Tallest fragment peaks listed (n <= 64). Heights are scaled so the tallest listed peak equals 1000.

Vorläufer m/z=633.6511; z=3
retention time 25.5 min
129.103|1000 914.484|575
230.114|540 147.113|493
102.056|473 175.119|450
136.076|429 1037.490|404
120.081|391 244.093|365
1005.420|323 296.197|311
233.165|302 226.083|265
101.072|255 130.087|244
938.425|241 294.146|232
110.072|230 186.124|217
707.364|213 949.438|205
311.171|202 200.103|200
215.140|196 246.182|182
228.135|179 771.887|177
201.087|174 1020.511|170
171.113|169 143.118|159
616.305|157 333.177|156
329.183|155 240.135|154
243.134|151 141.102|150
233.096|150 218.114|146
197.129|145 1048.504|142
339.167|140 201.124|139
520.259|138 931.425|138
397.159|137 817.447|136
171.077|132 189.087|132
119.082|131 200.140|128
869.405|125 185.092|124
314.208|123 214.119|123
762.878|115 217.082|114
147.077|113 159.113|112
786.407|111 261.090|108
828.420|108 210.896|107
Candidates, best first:
1. ENIENEQKPDEEVVVK - very likely
Calculated mass: 1897.9269 Da; Error: +2.4 ppm; Matched intensity: 33%; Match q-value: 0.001; Precursor neutral mass: 1897.931 Da
Interpreted peaks: imm Q = 101.072, a1 = 102.056, y1-H2O = 129.103, y1-NH3 = 130.087, y1 = 147.113, b2-H2O = 226.083, b2 = 244.093, y2 = 246.182, a3 = 329.183, b3-H2O = 339.167, y12++ = 707.364, y13-H2O++ = 762.878, y13++ = 771.887, y8 = 914.484

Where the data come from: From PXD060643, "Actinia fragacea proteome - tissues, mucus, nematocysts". Species of origin: Actinia fragacea. Recorded for this sample: extract: SDT buffer protein extract, trypsin digest. Digest: trypsin. MS2 spectra: HCD, acquired on Q Exactive HF.